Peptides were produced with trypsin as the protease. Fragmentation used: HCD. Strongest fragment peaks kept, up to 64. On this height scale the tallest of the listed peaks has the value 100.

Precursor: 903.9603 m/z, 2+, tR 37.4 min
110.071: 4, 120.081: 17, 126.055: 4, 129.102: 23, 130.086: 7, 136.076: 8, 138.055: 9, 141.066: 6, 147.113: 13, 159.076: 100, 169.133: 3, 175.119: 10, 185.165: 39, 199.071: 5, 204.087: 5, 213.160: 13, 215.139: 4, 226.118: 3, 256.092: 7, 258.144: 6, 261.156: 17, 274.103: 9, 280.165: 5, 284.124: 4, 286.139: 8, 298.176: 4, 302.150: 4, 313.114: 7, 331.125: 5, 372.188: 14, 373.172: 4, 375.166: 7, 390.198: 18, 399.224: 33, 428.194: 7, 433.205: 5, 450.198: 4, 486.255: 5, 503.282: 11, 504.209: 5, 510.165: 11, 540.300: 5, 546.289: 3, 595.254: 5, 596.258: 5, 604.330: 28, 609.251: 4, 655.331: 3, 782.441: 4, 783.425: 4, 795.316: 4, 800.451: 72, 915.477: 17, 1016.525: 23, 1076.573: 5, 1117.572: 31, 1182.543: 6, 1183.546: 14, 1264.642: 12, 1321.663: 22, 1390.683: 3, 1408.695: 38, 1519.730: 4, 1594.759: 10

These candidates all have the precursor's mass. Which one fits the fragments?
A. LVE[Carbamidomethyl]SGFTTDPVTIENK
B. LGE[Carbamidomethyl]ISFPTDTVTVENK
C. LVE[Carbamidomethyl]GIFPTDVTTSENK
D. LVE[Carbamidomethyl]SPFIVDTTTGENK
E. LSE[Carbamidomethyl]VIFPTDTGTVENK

Result: A, LVE[Carbamidomethyl]SGFTTDPVTIENK. Looking at matched b and y ions, we get 16 for A, 3 for B, 7 for C, 10 for D and 5 for E.

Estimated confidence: 85%
Peak assignments: 120.08: immonium F, 129.10: y(1)-H2O, 130.09: y(1)-NH3, 147.11: y(1), 185.17: a(2), 213.16: b(2), 215.14: int(TI), 256.09: int(E[Carbamidomethyl]S-H2O), 258.14: int(VE[Carbamidomethyl]-CO), 261.16: y(2), 274.10: int(E[Carbamidomethyl]S), 280.17: int(PVT-H2O), 286.14: int(VE[Carbamidomethyl]), 298.18: int(PVT), 313.11: int(E[Carbamidomethyl]SG-H2O), 331.13: int(E[Carbamidomethyl]SG), 372.19: y(3)-H2O, 373.17: y(3)-NH3, 390.20: y(3), 399.22: b(3), 486.26: b(4), 503.28: y(4), 540.30: int(PVTIE), 604.33: y(5), 782.44: y(7)-H2O, 783.43: y(7)-NH3, 800.45: y(7), 915.48: y(8), 1016.53: y(9), 1117.57: y(10), 1264.64: y(11), 1321.66: y(12), 1390.68: y(13)-H2O, 1408.70: y(13), 1594.76: y(14)